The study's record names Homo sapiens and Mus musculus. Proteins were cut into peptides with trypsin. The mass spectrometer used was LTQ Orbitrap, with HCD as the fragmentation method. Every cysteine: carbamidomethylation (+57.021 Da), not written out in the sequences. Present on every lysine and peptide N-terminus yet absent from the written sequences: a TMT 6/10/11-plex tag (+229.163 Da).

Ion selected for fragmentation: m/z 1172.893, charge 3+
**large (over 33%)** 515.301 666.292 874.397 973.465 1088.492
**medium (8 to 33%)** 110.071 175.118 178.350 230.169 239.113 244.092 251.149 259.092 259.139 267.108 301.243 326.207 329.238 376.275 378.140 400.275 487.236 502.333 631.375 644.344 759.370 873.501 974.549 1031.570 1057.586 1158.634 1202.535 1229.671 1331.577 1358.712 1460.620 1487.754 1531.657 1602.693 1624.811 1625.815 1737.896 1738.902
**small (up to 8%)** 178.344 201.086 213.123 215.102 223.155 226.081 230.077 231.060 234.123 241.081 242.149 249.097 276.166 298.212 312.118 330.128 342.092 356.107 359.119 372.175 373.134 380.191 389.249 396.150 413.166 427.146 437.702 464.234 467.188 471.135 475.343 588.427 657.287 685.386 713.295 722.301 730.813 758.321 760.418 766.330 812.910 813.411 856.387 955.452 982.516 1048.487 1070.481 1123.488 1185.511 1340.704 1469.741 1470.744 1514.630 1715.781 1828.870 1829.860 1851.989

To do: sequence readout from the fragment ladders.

With m/z 1172.893 and charge 3+, the precursor has a neutral mass of 3515.657 Da.

y ions, from the C-terminus, starting at water plus a proton (19.018):
y1 175.118: +156.100 = R
y2 276.166: +101.048 = T
y3 389.249: +113.083 = L/I
y4 502.333: +113.084 = L/I
y5 631.375: +129.042 = E
y6 760.418: +129.043 = E
y7 873.501: +113.083 = L/I
y8 974.549: +101.048 = T
Delta mass, final y ion to intact peptide (MH+): 2542.12 = a stretch of undetermined residues

b ladder from the N-terminus, baseline proton = 1.007:
b1 329.238: +328.231 = V with the terminal +229.16
b2 400.275: +71.037 = A
b3 515.301: +115.026 = D
b4 644.344: +129.043 = E
b5 759.370: +115.026 = D
b6 874.397: +115.027 = D
b7 973.465: +99.068 = V
b8 1088.492: +115.027 = D
b9 1202.535: +114.043 = N
b10 1331.577: +129.042 = E
b11 1460.620: +129.043 = E
b12 1531.657: +71.037 = A
b13 1602.693: +71.036 = A
b14 1715.781: +113.088 = L/I
b15 1828.870: +113.089 = L/I

From b 1828.870, y 974.549 and the neutral mass: 714.25 = a stretch of undetermined residues

So far the sequence reads VADEDDVDNEEAALL(714.25 Da)TLEELLTR, with masses in place of the unread parts. Each L may be isoleucine.

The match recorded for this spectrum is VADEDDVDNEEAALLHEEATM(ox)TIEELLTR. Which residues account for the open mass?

The gap of 714.25 is HEEATM(ox), calculated 714.264.
Peptide mass: 3515.666 Da (calculated).

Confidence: high, 99%
Explained peaks:
* 175.118 = y1
* 276.166 = y2
* 389.249 = y3
* 502.333 = y4
* 631.375 = y5
* 760.418 = y6
* 873.501 = y7
* 974.549 = y8
* 329.238 = b1
* 400.275 = b2
* 515.301 = b3
* 644.344 = b4
* 759.370 = b5
* 874.397 = b6
* 973.465 = b7
* 1088.492 = b8
* 1202.535 = b9
* 1331.577 = b10
* 1460.620 = b11
* 1531.657 = b12
* 1602.693 = b13
* 1715.781 = b14
* 1828.870 = b15
* 259.139 = y2-NH3
* 1057.586 = y9-CH4SO
* 1158.634 = y10-CH4SO
* 1229.671 = y11-CH4SO
* 1358.712 = y12-CH4SO
* 1487.754 = y13-CH4SO
* 1624.811 = y14-CH4SO
* 1737.896 = y15-CH4SO
* 856.387 = b6-H2O
* 955.452 = b7-H2O
* 1070.481 = b8-H2O
* 1185.511 = b9-NH3
* 1514.630 = b12-NH3
* 301.243 = a1
* 201.086 = internal-EA
* 215.102 = internal-DV
* 223.155 = internal-LH-CO
* 226.081 = internal-NE-H2O
* 230.077 = internal-DN
* 231.060 = internal-DD
* 239.113 = internal-HE-CO
* 241.081 = internal-EE-H2O
* 244.092 = internal-NE
* 249.097 = internal-HE-H2O
* 251.149 = internal-LH
* 259.092 = internal-EE
* 267.108 = internal-HE
* 298.212 = internal-ALL
* 330.128 = internal-DDV
* 359.119 = internal-DNE
* 372.175 = internal-IEE
* 373.134 = internal-NEE
* 378.140 = internal-HEE-H2O
* 380.191 = internal-LHE
* 396.150 = internal-HEE
* 467.188 = internal-HEEA
* 110.071 = Imm-H
* 230.169 = tag ion
* 1625.815 = y14-CH4SO iso1
* 1738.902 = y15-CH4SO iso1
* 1829.860 = b15 iso1